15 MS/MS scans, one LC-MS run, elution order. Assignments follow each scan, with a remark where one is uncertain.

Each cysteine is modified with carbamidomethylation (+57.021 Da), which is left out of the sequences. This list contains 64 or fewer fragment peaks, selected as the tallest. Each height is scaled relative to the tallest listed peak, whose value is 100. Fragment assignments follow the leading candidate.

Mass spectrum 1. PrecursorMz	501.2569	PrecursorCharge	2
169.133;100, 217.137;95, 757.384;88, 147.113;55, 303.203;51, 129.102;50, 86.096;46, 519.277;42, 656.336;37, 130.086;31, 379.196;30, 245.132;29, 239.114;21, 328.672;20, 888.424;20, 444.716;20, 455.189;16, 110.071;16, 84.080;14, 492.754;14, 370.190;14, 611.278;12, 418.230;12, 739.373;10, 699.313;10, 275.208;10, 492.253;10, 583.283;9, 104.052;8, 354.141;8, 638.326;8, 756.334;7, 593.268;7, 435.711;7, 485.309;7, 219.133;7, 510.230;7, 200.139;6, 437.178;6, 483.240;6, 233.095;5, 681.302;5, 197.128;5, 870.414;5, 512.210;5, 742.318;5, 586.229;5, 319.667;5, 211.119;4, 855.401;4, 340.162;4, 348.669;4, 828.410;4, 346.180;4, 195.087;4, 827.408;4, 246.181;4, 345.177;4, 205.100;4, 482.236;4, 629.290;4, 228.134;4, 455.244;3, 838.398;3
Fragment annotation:
y1 +K: 147.113
y2 +V: 246.181
y3 +G: 303.203
y4 +N[+0.9840]: 418.230
y5 +T: 519.277
y6 +H: 656.336
y6(2+): 328.672
y7 +T: 757.384
y7(2+): 379.196
y8 +M: 888.424
y8(2+): 444.716
b2 +LM: 245.132
b3 +T: 346.180
b4 +H: 483.240
b6 +TN[+0.9840]: 699.313
b7 +G: 756.334
b8 +V: 855.401
y1-18: 129.102
y1-17: 130.086
y6-18: 638.326
y6-18(2+): 319.667
y7-18: 739.373
y7-18(2+): 370.190
y8-18: 870.414
y8-18(2+): 435.711
b6-18: 681.302
a2: 217.137
a4: 455.244
a8: 827.408
p-18(2+): 492.253
int(MT-28): 205.100
int(TH-28): 211.119
int(MT): 233.095
int(TH): 239.114
int(THT): 340.162
int(HTN[+0.9840]): 354.141
int(THTN[+0.9840]): 455.189
imm(K-17): 84.080
imm(L/I): 86.096
imm(M): 104.052
imm(H): 110.071
Rank 1: LMTHTN[+0.9840]GVK
Certainty: 99%
Runners-up: none
Modifications: deamidation on N6; Calculated mass: 1000.5012 Da; Share of listed intensity explained: 78%; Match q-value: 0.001

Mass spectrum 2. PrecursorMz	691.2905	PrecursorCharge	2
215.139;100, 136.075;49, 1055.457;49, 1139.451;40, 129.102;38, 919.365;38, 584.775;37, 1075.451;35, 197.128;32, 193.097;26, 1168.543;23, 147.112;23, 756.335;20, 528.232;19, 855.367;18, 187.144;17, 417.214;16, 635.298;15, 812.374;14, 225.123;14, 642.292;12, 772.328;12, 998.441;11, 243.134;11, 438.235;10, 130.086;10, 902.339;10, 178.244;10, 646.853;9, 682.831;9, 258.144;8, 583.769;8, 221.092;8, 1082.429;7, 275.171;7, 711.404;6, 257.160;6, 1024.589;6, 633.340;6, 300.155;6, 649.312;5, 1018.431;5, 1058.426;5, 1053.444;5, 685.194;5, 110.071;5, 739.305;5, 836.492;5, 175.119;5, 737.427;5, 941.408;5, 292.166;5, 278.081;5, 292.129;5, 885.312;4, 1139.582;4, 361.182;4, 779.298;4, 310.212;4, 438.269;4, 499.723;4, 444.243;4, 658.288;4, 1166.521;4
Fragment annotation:
y1 +K: 147.112
y2 +Q: 275.171
y3 +Y: 438.235
y5 +GM[+15.9949]: 642.292
y6 +N: 756.335
y7 +M[+31.9898]: 919.365
y8 +Y: 1082.429
y9 +G: 1139.451
b2 +EI: 243.134
b3 +G: 300.155
y1-18: 129.102
y1-17: 130.086
y2-18: 257.160
y2-17: 258.144
y6-17: 739.305
y7-64: 855.367
y7-17: 902.339
y8-64: 1018.431
y9-64: 1075.451
b2-18: 225.123
b7-18: 779.298
a2: 215.139
int(GY-28): 193.097
int(GY): 221.092
int(M[+31.9898]N): 278.081
int(YQ): 292.129
imm(Y): 136.075
Rank 1: EIGYM[+31.9898]NGM[+15.9949]YQK
Certainty: 90%
Runners-up: none
Modifications: dioxidation on M5 and oxidation on M8; Calculated mass: 1380.5690 Da; Share of listed intensity explained: 57%; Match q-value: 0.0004

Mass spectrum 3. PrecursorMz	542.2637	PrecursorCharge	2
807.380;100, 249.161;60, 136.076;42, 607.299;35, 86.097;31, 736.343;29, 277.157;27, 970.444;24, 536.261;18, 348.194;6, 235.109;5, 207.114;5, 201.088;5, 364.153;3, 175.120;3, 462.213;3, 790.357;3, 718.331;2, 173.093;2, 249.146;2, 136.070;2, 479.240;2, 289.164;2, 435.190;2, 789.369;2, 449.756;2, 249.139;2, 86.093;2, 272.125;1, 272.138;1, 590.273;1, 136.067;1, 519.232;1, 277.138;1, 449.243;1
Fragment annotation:
y1 +R: 175.120
y2 +N: 289.164
y3 +W[+3.9949]: 479.240
y4 +G: 536.261
y5 +A: 607.299
y6 +E: 736.343
y7 +A: 807.380
y8 +Y: 970.444
b2 +LY: 277.157
b3 +A: 348.194
y2-17: 272.138
y3-17: 462.213
y4-17: 519.232
y5-17: 590.273
y6-18: 718.331
y7-18: 789.369
y7-17: 790.357
a2: 249.161
int(AE-28): 173.093
int(AE): 201.088
int(YA-28): 207.114
int(YA): 235.109
int(AEA): 272.125
int(YAE): 364.153
int(YAEA): 435.190
imm(L/I): 86.097
imm(Y): 136.076
Rank 1: LYAEAGW[+3.9949]NR
Certainty: 45%
Runners-up: IYAEAGW[+3.9949]NR, probability 45%

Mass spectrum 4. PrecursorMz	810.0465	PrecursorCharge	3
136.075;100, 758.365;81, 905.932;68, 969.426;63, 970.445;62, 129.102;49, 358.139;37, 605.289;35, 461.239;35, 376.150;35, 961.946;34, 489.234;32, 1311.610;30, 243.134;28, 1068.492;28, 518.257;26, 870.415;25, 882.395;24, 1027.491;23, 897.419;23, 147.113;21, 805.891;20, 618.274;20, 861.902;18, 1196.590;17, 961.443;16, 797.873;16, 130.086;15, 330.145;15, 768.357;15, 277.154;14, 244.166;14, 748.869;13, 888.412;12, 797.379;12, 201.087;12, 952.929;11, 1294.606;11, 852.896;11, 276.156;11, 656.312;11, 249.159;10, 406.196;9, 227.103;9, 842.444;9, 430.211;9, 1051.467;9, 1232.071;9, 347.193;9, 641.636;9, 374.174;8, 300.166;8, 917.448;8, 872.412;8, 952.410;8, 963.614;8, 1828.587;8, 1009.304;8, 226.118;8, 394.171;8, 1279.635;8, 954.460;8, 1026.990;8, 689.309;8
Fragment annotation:
y1 +K: 147.113
y2 +E: 276.156
y3 +A: 347.193
y4 +N: 461.239
y5 +G: 518.257
y6 +S: 605.289
y7 +Y: 768.357
y8 +N: 882.395
y9 +S: 969.426
y10 +V: 1068.492
y11 +K: 1196.590
y12 +D: 1311.610
y12(2+): 656.312
y14(2+) +GK: 748.869
y15(2+) +N: 805.891
y16(2+) +E: 870.415
y17(2+) +A: 905.932
y18(2+) +E: 970.445
y19(2+) +L: 1026.990
b3 +[-18.0106]-ETY: 376.150
b4 +L: 489.234
b5 +E: 618.274
b6 +A: 689.309
y1-18: 129.102
y1-17: 130.086
y10-17: 1051.467
y15-17(2+): 797.379
y16-17(2+): 861.902
y17-17(2+): 897.419
y18-18(2+): 961.443
y18-17(2+): 961.946
b3-18: 358.139
int(EA): 201.087
int(LE): 243.134
int(YL-28): 249.159
int(YL): 277.154
int(NGK): 300.166
int(YLE): 406.196
imm(Y): 136.075
Rank 1: [-18.0106]-ETYLEAENGKDKVSNYSGNAEK
Certainty: 70%
Runners-up: none

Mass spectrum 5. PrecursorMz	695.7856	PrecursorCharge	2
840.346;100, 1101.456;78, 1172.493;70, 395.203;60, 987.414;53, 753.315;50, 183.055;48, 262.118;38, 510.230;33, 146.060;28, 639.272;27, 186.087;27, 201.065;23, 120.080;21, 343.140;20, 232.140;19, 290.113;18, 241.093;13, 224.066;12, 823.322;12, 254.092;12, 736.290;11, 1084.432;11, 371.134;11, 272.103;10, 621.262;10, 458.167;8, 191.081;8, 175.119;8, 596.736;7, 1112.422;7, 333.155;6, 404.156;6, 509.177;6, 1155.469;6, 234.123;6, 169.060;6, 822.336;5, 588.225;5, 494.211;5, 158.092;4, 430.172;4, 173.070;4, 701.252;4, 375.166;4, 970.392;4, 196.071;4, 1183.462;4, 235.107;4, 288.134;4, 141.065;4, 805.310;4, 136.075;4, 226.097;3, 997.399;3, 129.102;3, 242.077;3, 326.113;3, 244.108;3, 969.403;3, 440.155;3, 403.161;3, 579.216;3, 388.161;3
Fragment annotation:
y1 +R: 175.119
y2 +G: 232.140
y3 +Y: 395.203
y4 +D: 510.230
y5 +E: 639.272
y6 +N: 753.315
y7 +S: 840.346
y8 +F: 987.414
y8(2+): 494.211
y9 +N: 1101.456
y10 +A: 1172.493
b2 +W[+31.9898]A: 290.113
b3 +N: 404.156
y1-17: 158.092
y5-18: 621.262
y6-17: 736.290
y7-18: 822.336
y7-17: 823.322
y8-18: 969.403
y8-17: 970.392
y9-17: 1084.432
y10-17: 1155.469
b2-18: 272.103
a1: 191.081
a2: 262.118
int(AN): 186.087
int(FS): 235.107
int(ANF): 333.155
imm(F): 120.080
imm(Y): 136.075
Rank 1: W[+31.9898]ANFSNEDYGR
Certainty: 90%
Runners-up: none
Modifications: dioxidation on W1; Calculated mass: 1389.5586 Da; Share of listed intensity explained: 72%; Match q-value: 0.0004

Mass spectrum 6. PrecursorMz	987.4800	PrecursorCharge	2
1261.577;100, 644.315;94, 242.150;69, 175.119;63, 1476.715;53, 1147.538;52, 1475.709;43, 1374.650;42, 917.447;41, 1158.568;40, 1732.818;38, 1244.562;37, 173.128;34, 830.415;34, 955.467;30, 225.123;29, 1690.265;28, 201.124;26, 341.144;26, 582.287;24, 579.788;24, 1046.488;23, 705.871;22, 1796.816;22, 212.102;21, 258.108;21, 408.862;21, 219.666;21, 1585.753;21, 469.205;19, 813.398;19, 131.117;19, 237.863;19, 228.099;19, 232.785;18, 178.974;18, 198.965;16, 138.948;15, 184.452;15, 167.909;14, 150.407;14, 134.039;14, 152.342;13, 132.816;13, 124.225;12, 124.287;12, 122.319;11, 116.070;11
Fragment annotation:
y1 +R: 175.119
y7: 830.415
y8 +S: 917.447
y9 +E: 1046.488
y10 +T: 1147.538
y11 +N: 1261.577
y13 +TI: 1475.709
y16 +EGA: 1732.818
b2 +IQ: 242.150
b15: 1585.753
y5-18: 644.315
y11-17: 1244.562
b2-17: 225.123
b6-18: 582.287
int(QE): 258.108
y13 iso1: 1476.715
Rank 1: IQEGATINTESPAW[+15.9949]AVDR
Certainty: 65%
Runners-up: IQEGATINTESP[+15.9949]AWAVDR, probability 5%

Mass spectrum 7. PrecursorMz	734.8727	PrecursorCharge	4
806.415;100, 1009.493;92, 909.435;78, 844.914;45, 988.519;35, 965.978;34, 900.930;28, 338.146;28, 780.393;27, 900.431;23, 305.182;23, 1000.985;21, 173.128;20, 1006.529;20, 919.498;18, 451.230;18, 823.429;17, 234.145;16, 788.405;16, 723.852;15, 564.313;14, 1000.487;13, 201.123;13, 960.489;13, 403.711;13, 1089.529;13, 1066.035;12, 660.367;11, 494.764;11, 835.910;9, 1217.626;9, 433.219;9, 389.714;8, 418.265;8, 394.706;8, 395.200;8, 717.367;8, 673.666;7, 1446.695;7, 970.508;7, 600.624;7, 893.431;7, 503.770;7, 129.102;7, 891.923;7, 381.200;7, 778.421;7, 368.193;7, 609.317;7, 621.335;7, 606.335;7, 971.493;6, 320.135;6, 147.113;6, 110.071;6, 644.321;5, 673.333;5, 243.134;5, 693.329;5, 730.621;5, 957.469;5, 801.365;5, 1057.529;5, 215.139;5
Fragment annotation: nothing assigned
Rank 1: unidentified

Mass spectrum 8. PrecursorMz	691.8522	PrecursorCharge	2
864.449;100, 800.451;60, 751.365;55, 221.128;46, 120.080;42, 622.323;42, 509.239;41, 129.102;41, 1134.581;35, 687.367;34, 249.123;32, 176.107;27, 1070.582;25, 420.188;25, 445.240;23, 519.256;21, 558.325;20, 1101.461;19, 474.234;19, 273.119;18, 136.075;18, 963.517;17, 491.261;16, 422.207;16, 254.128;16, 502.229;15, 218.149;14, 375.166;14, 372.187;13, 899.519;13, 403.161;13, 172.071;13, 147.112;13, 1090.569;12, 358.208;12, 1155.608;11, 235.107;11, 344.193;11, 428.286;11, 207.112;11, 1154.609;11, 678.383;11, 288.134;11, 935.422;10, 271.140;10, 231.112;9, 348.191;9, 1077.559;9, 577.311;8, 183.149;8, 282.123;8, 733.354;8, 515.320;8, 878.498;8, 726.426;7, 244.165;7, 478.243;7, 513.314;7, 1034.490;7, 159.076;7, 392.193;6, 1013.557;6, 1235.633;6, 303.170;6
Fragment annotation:
y4: 478.243
y5 +V: 577.311
y5-64: 513.314
y7-64: 726.426
y9-17: 1034.490
imm(F): 120.080
Rank 1: ITDNFNVVVGM[+15.9949]R selected as M+2
Certainty: 45%
Runners-up: none

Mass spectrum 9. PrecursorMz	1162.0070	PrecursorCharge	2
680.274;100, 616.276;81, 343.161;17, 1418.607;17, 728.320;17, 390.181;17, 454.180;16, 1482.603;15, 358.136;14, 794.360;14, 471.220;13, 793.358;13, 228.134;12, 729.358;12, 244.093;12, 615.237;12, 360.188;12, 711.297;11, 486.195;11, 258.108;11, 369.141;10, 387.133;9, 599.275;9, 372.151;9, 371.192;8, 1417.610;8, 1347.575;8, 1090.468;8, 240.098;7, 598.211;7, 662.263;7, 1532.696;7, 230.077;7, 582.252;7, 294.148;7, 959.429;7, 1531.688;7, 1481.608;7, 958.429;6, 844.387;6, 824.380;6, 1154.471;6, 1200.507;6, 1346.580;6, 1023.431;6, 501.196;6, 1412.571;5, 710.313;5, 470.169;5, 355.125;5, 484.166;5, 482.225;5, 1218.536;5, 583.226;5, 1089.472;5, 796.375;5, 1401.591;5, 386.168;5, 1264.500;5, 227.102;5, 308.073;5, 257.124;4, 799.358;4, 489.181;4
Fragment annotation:
y2 +M[+15.9949]K: 294.148
y3 +C: 454.180
y4 +E: 583.226
y5 +P: 680.274
y6 +L: 793.358
y12: 1481.608
b2 +IN: 228.134
b3 +D: 343.161
b4 +Q: 471.220
b5 +Q: 599.275
b6 +E: 728.320
y3-64: 390.181
y5-64: 616.276
y5-18: 662.263
y6-64: 729.358
y7-64: 844.387
y8-64: 958.429
y9-64: 1089.472
y10-17: 1264.500
y11-64: 1346.580
y12-64: 1417.610
b5-17: 582.252
b6-18: 710.313
b6-17: 711.297
b7-17: 824.380
int(NDQ): 358.136
int(QEI): 371.192
int(DQQ): 372.151
int(QQE): 386.168
int(PEC): 387.133
int(NDQQ): 486.195
int(DQQE): 501.196
y6 iso1: 794.360
y8-64 iso1: 959.429
y9-64 iso1: 1090.468
y11-64 iso1: 1347.575
y12-64 iso1: 1418.607
y12 iso1: 1482.603
Rank 1: INDQQEIAEQMNDLPECM[+15.9949]K selected as M+1
Certainty: 99%
Runners-up: none
Modifications: oxidation on M18; Calculated mass: 2320.9974 Da; Share of listed intensity explained: 76%; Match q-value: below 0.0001

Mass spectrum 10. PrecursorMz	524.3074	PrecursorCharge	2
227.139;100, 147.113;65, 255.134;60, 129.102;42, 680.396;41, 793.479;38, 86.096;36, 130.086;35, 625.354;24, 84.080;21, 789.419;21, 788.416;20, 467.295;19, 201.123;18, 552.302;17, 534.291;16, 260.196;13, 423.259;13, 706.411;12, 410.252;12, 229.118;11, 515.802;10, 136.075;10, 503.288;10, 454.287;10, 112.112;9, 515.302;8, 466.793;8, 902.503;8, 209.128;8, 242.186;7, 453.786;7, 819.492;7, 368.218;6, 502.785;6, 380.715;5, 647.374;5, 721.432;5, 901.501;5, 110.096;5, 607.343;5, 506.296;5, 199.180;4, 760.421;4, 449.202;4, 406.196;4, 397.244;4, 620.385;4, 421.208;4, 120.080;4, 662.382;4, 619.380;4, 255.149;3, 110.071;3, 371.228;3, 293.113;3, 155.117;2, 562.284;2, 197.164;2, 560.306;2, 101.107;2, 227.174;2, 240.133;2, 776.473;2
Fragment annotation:
y1 +K: 147.113
y2 +L: 260.196
y3 +Y: 423.259
y4 +E: 552.302
y5 +K: 680.396
y6 +I: 793.479
y6(2+): 397.244
y7(2+) +L: 453.786
b2 +[+26.0157]-DL: 255.134
b3 +I: 368.218
b5 +KE: 625.354
b6 +Y: 788.416
b7 +L: 901.501
y1-18: 129.102
y1-17: 130.086
y2-18: 242.186
y4-18: 534.291
y5-18: 662.382
b5-18: 607.343
a2: 227.139
a6: 760.421
p-18(2+): 515.302
int(LI-28): 199.180
int(LI): 227.174
int(EY): 293.113
int(IKE): 371.228
int(EYL): 406.196
int(KEY): 421.208
imm(K-17): 84.080
imm(L/I): 86.096
imm(K): 101.107
imm(Y): 136.075
p-18(2+) iso1: 515.802
Rank 1: [+26.0157]-DLIKEYLK
Certainty: 80%
Runners-up: none

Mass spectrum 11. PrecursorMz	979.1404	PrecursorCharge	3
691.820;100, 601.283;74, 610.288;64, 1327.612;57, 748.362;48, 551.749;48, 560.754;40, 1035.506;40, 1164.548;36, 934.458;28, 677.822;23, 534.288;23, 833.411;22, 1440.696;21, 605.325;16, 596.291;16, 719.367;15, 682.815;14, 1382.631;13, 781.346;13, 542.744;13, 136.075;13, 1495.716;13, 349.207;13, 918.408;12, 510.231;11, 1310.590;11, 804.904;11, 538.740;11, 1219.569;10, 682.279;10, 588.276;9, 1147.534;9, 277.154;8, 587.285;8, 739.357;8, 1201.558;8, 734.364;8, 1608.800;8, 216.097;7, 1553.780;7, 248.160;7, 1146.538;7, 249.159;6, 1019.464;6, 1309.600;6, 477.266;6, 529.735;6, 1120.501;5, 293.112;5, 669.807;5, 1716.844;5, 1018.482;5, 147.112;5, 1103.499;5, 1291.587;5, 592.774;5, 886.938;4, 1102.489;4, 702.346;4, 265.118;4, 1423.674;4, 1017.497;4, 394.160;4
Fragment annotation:
y1 +K: 147.112
y2 +T: 248.160
y3 +T: 349.207
y4 +Q: 477.266
y5 +G: 534.288
y6 +A: 605.325
y7 +N: 719.367
y8 +N: 833.411
y9 +T: 934.458
y10 +T: 1035.506
y11 +E: 1164.548
y12 +Y: 1327.612
y13 +I: 1440.696
y14 +L: 1553.780
y15 +Y: 1716.844
b2 +NT: 216.097
b6: 682.279
b7 +V: 781.346
b8 +H: 918.408
b9(2+) +T: 510.231
b10 +T: 1120.501
b10(2+): 560.754
b11 +V: 1219.569
b11(2+): 610.288
b12 +Y: 1382.631
b12(2+): 691.820
b13 +L: 1495.716
b13(2+): 748.362
b14 +I: 1608.800
b14(2+): 804.904
b21(2+): 1201.558
y7-17: 702.346
y10-18: 1017.497
y10-17: 1018.482
y11-18: 1146.538
y12-18: 1309.600
y12-17: 1310.590
y13-17: 1423.674
b10-18: 1102.489
b10-18(2+): 551.749
b11-18(2+): 601.283
b12-18(2+): 682.815
b13-18(2+): 739.357
int(YL-28): 249.159
int(YE-28): 265.118
int(YL): 277.154
int(YE): 293.112
int(YET): 394.160
imm(Y): 136.075
b10-18 iso1: 1103.499
y11-18 iso1: 1147.534
Rank 1: NTADHE[+14.0157]VHTTVYLIYETTNNAGQTTK
Certainty: 70%
Runners-up: NTAD[+14.0157]HEVHTTVYLIYETTNNAGQTTK, probability 20%

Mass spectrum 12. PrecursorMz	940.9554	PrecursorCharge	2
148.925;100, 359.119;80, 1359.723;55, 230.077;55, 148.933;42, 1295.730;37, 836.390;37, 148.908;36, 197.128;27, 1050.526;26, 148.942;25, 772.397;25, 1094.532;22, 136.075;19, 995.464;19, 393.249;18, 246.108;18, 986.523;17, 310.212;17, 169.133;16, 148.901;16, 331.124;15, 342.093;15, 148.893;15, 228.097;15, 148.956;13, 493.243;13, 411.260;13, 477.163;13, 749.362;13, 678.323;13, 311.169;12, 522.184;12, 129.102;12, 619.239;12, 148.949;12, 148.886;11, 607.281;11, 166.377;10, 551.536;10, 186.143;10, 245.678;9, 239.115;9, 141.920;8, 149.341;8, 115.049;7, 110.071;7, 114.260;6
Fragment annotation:
y4: 493.243
y5 +N: 607.281
y6 +A: 678.323
y7 +A: 749.362
y8 +S: 836.390
y10 +TI: 1050.526
y13 +PVI: 1359.723
b2 +NN[+0.9840]: 230.077
b3 +E: 359.119
b4 +Y: 522.184
b5 +P: 619.239
y1-18: 129.102
y8-64: 772.397
y10-64: 986.523
y13-64: 1295.730
b3-17: 342.093
a3: 331.124
int(PVI): 310.212
int(PVIT): 411.260
imm(Y): 136.075
Rank 1: NN[+0.9840]EYPVITISAANAQM[+15.9949]K
Certainty: 65%
Runners-up: N[+0.9840]NEYPVITISAANAQM[+15.9949]K, probability 35%

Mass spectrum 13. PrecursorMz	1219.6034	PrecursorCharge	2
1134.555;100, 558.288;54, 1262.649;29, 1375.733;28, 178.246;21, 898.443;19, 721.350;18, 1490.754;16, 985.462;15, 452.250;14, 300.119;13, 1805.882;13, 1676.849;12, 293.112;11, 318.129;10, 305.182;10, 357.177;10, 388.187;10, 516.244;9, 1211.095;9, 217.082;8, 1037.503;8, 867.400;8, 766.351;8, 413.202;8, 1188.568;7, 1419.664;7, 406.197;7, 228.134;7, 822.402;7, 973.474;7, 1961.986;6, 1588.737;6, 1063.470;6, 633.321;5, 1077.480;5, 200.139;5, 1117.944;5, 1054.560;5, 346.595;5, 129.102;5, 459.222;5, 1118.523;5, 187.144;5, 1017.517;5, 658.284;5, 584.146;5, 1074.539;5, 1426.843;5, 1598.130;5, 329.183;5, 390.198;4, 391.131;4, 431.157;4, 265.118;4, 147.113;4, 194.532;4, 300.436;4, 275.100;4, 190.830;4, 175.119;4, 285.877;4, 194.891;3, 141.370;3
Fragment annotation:
y1 +R: 175.119
y7: 766.351
y8 +T: 867.400
y10 +GI: 1037.503
y11 +P: 1134.555
y12 +K: 1262.649
y13 +I: 1375.733
y14 +D: 1490.754
y15 +W: 1676.849
y16 +E: 1805.882
y18 +GV: 1961.986
b2 +EY: 293.112
b3 +L: 406.197
b6 +AGV: 633.321
b9 +EWD: 1063.470
b2-18: 275.100
b3-18: 388.187
b4-18: 459.222
b5-18: 516.244
b13-17(2+): 721.350
a2: 265.118
p-17(2+): 1211.095
int(AGV): 228.134
int(AGVE): 357.177
int(EWD): 431.157
Rank 1: EYLAGVEWDIKPGITVSM[+31.9898]GGQR
Certainty: 85%
Runners-up: none
Modifications: dioxidation on M18; Calculated mass: 2437.1948 Da; Share of listed intensity explained: 52%; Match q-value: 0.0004

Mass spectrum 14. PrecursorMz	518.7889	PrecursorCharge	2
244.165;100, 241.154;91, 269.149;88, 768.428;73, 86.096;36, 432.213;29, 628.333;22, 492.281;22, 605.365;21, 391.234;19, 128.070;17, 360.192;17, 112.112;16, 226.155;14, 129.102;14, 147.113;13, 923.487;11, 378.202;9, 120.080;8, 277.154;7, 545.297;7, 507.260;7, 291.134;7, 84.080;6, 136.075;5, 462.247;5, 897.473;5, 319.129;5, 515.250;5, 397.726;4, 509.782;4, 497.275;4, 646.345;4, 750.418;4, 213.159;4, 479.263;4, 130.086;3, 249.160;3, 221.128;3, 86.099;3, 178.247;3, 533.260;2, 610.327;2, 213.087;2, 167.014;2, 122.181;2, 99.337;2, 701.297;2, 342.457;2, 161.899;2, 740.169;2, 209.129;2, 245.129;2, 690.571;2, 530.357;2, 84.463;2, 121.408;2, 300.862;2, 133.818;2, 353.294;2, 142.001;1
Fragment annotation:
y1 +K: 147.113
y2 +P: 244.165
y3 +F: 391.234
y4 +T: 492.281
y5 +L: 605.365
y6 +Y: 768.428
y7 +E: 897.473
b2 +[+26.0157]-LE: 269.149
b3 +Y: 432.213
b4 +L: 545.297
b5 +T: 646.345
y1-18: 129.102
y1-17: 130.086
y2-18: 226.155
y6-18: 750.418
b5-18: 628.333
a1: 112.112
a2: 241.154
p-18(2+): 509.782
int(FP): 245.129
int(YL-28): 249.160
int(YL): 277.154
int(YLT-18): 360.192
int(YLT): 378.202
imm(K-17): 84.080
imm(L/I): 86.096
imm(F): 120.080
imm(Y): 136.075
Rank 1: [+26.0157]-LEYLTFPK
Certainty: 80%
Runners-up: none

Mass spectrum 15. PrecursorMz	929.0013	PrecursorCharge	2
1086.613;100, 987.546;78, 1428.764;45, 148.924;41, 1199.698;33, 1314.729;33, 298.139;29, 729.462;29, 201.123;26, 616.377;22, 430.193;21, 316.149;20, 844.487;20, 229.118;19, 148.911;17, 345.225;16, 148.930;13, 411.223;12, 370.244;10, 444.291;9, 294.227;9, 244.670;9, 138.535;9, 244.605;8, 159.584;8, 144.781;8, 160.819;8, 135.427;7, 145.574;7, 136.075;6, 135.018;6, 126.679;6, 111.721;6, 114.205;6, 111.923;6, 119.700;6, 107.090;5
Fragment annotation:
y3 +VAR: 345.225
y4 +V: 444.291
y6 +AT: 616.377
y7 +I: 729.462
y8 +D: 844.487
y9 +E[+14.0157]: 987.546
y10 +V: 1086.613
y11 +I: 1199.698
y12 +D: 1314.729
y13 +N: 1428.764
b2 +DL: 229.118
b3 +S: 316.149
b3-18: 298.139
b4-18: 411.223
a2: 201.123
int(SLND): 430.193
Rank 1: DLSLNDIVE[+14.0157]DIATVVAR
Certainty: 90%
Runners-up: none
Modifications: methylation on E9; Calculated mass: 1855.9891 Da; Share of listed intensity explained: 72%; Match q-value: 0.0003

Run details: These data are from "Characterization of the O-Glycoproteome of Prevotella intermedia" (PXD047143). Sample origin: Prevotella intermedia ATCC 25611 = DSM 20706. enzyme=trypsin. Analysis was carried out on Orbitrap Fusion Lumos.